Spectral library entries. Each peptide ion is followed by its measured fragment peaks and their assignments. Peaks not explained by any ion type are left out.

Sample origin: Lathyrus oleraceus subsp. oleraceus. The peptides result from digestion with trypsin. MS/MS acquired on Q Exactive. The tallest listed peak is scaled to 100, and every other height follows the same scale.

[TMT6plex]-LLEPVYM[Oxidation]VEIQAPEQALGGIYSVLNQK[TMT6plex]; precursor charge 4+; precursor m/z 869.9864
  [136.0754, 62] Imm-Y
  [172.1082, 3] int(QA-CO)
  [197.1283, 5] int(PV)
  [200.1028, 7] int(QA)
  [219.1161, 5] int(M[Oxidation]V-CO)
  [227.1026, 16] int(EP)
  [228.1343, 5] int(LN)
  [229.1182, 5] int(VE)
  [230.1700, 35] whole tag
  [242.1498, 4] int(IQ)
  [247.1112, 5] int(M[Oxidation]V)
  [251.1022, 3] int(YS)
  [298.1405, 3] int(APE)
  [299.1704, 3] int(ALGG)
  [311.1057, 12] int(YM[Oxidation])
  [313.1871, 2] int(IQA)
  [315.2592, 5] a1
  [343.2533, 13] b1
  [355.1605, 28] int(PEQ)
  [376.1540, 5] int(M[Oxidation]VE)
  [376.2755, 33] y1
  [391.1990, 3] int(GGIY)
  [426.1978, 16] int(QAPE)
  [456.3381, 16] b2
  [487.3082, 6] y2-NH3
  [504.3339, 18] y2
  [507.2275, 4] int(PVYM[Oxidation])
  [539.2842, 4] int(PEQAL)
  [557.3853, 5] a3
  [585.3806, 65] b3
  [601.3514, 8] y3-NH3
  [618.3777, 38] y3
  [682.4344, 11] b4
  [731.4619, 28] y4
  [753.5083, 12] a5
  [763.4956, 5] b5-H2O
  [781.5022, 100] b5
  [830.5266, 5] y5
  [916.5676, 5] a6
  [917.5647, 19] y6
  [944.5629, 60] b6
  [1027.6021, 5] b7-CH4SO
  [1080.6267, 14] y7
  [1091.6039, 51] b7
  [1307.7520, 13] y10
  [1319.7162, 8] b9
  [1403.8176, 5] y11-NH3
Est. probability: 99%

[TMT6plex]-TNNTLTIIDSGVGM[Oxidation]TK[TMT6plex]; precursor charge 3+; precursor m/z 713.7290
  [230.1701, 84] whole tag
  [303.2229, 3] a1
  [331.2176, 9] b1
  [376.2754, 57] y1
  [445.2604, 13] b2
  [459.3130, 7] y2-H2O
  [460.2975, 3] y2-NH3
  [477.3233, 35] y2
  [531.3082, 4] a3
  [559.3038, 29] b3
  [560.3607, 20] y3-CH4SO
  [617.3815, 70] y4-CH4SO
  [624.3579, 7] y3
  [632.3539, 13] a4
  [642.3411, 27] b4-H2O
  [660.3513, 57] b4
  [681.3804, 24] y4
  [716.4510, 8] y5-CH4SO
  [745.4390, 10] a5
  [755.4302, 12] b5-H2O
  [773.4302, 41] b5
  [837.4656, 3] y6
  [839.4459, 3] y14-NH3²⁺
  [846.4896, 8] a6
  [856.4731, 100] b6-H2O
  [860.5018, 14] y7-CH4SO
  [874.4825, 87] b6
  [896.4667, 4] y15-NH3²⁺
  [959.5711, 3] a7
  [969.5559, 18] b7-H2O
  [975.5342, 12] y8-CH4SO
  [987.5694, 21] b7
  [1039.5299, 3] y8
  [1088.6094, 3] y9-CH4SO
  [1100.6473, 4] b8
Est. probability: 99%

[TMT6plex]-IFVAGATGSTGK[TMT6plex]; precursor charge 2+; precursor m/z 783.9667
  [120.0810, 3] Imm-F
  [230.1701, 100] whole tag
  [315.2592, 30] a1
  [343.2539, 54] b1
  [376.2751, 8] y1
  [433.2960, 17] y2
  [462.3275, 9] a2
  [490.3227, 55] b2
  [534.3452, 11] y3
  [561.3959, 9] a3
  [589.3901, 28] b3
  [621.3770, 6] y4
  [632.4347, 2] a4
  [660.4316, 10] b4
  [678.3973, 10] y5
  [717.4496, 15] b5
  [779.4460, 14] y6
  [788.4886, 7] b6
  [850.4816, 7] y7
  [889.5331, 3] b7
  [907.5029, 19] y8
  [978.5442, 21] y9
  [1077.6139, 8] y10
  [1224.6831, 12] y11
  [1566.9268, 17] p
Est. probability: 99%

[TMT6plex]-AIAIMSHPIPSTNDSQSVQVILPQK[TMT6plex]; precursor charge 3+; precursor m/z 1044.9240
  [110.0716, 28] Imm-H
  [157.0970, 1] int(PS-CO)
  [183.1493, 9] int(PI-CO)
  [185.0921, 2] int(PS)
  [197.1034, 4] int(SH-CO)
  [200.1392, 2] int(VQ-CO)
  [211.1440, 3] int(PI)
  [216.0977, 3] int(TN)
  [225.0978, 1] int(SH)
  [226.1187, 2] int(PQ)
  [228.1341, 6] int(VQ)
  [230.1701, 24] whole tag
  [235.1189, 4] int(HP)
  [268.1289, 3] int(PST-H2O)
  [273.2123, 5] a1
  [285.1195, 1] int(STN-H2O)
  [286.1393, 1] int(PST)
  [301.2078, 14] b1
  [303.1298, 1] int(STN)
  [315.1658, 3] int(QSV)
  [327.2025, 2] int(VQV)
  [331.1242, 3] int(TND)
  [341.2184, 2] int(QVI)
  [376.2754, 28] y1
  [386.2965, 4] a2
  [400.1826, 3] int(PSTN)
  [414.2340, 2] int(SVQV)
  [414.2913, 20] b2
  [418.1566, 2] int(STND)
  [457.3337, 3] a3
  [485.3285, 38] b3
  [487.3078, 1] y2-NH3
  [504.3350, 8] y2
  [515.2095, 12] int(PSTND)
  [525.8047, 1] b8²⁺
  [570.4166, 4] a4
  [598.4126, 41] b4
  [601.3870, 100] y3
  [602.2413, 2] int(PSTNDS)
  [701.4589, 3] a5
  [714.4711, 26] y4
  [729.4529, 42] b5
  [788.4925, 5] a6
  [798.4746, 21] b6-H2O
  [816.4852, 55] b6
  [827.5547, 11] y5
  [925.5485, 26] a7
  [935.5335, 24] b7-H2O
  [953.5452, 32] b7
  [1050.5980, 4] b8
  [1054.6870, 3] y7
  [1135.6926, 20] a9
  [1163.6851, 20] b9
  [1677.8842, 4] b14
  [1892.9761, 3] b16
  [1961.9858, 7] b17-H2O
  [1980.0061, 4] b17
Est. probability: 99%